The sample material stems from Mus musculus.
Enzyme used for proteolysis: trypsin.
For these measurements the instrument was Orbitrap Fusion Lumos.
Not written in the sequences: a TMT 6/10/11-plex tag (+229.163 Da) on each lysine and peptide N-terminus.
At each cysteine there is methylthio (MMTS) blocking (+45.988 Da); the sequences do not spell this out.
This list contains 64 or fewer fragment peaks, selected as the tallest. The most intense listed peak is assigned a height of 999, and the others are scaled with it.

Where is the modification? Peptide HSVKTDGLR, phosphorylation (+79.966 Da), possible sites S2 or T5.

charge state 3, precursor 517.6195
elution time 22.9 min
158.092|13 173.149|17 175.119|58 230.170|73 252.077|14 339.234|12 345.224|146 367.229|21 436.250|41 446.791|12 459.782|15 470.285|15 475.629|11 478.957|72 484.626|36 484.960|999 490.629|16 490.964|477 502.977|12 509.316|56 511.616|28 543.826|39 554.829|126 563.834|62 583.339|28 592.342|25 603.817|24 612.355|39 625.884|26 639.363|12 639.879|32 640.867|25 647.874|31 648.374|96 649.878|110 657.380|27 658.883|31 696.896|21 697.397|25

The modified site is S2, giving HS(ph)VKTDGLR. A modification at S2 accounts for y6^2 at 459.782 and y7^2 at 509.316, whereas one at T5 does not.

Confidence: almost certain, 99%
What each peak is: precursor-98^3 (484.960), y3 (345.224), b6-98^2 (554.829), intact tag (230.170), y1 (175.119), y7^2 (509.316), b2-98 (436.250), y8-98^2 (543.826), b8-98^2 (639.879), b7-98^2 (583.339), precursor-18^3 (511.616), b6^2 (603.817), b1 (367.229), y6^2 (459.782), y1-17 (158.092), a1 (339.234), b4-98^2 (446.791)